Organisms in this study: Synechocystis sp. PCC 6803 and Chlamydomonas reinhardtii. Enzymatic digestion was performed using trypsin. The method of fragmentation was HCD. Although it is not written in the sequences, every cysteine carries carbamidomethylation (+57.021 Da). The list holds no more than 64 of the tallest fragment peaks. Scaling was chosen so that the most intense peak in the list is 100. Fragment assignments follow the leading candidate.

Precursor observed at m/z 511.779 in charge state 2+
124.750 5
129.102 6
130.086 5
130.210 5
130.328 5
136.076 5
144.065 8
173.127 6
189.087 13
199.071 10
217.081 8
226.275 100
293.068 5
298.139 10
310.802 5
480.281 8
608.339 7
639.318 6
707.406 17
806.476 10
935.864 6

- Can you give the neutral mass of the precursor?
  1021.543 Da, i.e. (m/z − 1.00728) × 2.

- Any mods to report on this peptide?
  Modifications to report: none.

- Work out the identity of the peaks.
  480.281 -> y4 | 608.339 -> y5 +Q | 707.406 -> y6 +V | 806.476 -> y7 +V | 217.081 -> b2 +DT | 129.102 -> y1-H2O | 130.086 -> y1-NH3 | 199.071 -> b2-H2O | 298.139 -> b3-H2O | 189.087 -> a2

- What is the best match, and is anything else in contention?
  DTVVQFSVK
Reliability: 99%